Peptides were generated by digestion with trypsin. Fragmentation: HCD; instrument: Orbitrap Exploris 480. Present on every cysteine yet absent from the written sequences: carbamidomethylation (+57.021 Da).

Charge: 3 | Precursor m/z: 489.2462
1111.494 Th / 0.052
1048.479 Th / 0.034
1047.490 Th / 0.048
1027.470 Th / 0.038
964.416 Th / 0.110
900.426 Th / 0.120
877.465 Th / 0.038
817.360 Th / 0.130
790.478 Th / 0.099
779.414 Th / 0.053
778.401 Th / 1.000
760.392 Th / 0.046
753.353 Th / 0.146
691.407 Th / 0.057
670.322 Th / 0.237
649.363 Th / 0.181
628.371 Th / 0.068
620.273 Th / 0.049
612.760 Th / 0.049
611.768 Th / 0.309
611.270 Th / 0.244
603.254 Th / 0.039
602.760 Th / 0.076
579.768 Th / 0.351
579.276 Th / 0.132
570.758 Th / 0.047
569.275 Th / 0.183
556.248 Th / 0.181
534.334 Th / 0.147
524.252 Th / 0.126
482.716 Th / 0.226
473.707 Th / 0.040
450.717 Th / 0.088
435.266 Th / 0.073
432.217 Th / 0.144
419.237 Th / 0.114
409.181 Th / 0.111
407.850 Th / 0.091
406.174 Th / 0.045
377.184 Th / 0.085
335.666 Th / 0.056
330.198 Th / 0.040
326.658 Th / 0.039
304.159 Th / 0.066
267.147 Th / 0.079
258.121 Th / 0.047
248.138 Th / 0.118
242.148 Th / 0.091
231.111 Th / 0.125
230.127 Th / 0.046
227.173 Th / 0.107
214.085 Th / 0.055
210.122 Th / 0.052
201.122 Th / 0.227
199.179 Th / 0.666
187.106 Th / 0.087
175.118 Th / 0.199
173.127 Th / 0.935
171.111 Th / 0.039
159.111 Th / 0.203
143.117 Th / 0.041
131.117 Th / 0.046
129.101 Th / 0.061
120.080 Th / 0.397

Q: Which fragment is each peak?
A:
m/z 778.401: b6-H2O
m/z 199.179: a2
m/z 120.080: imm(F)
m/z 611.768: y9-NH3(2+)
m/z 611.270: y9-H2O(2+)
m/z 670.322: y5
m/z 482.716: y7(2+)
m/z 175.118: y1
m/z 569.275: y4
m/z 556.248: y8(2+)
m/z 649.363: b5
m/z 753.353: y6-CH4SO
m/z 432.217: y3
m/z 817.360: y6
m/z 524.252: y8-CH4SO(2+)
m/z 900.426: y7-CH4SO
m/z 409.181: y6(2+)
m/z 964.416: y7
m/z 227.173: b2
m/z 242.148: internal-LQ
m/z 450.717: y7-CH4SO(2+)
m/z 377.184: y6-CH4SO(2+)
m/z 304.159: y2
m/z 335.666: y5(2+)
m/z 1111.494: y8
m/z 620.273: y9(2+)
m/z 1047.490: y8-CH4SO
m/z 473.707: y7-H2O(2+)
m/z 326.658: y5-H2O(2+)

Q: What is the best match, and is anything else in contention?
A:
  LLQFFM(ox)THQER, probability 99%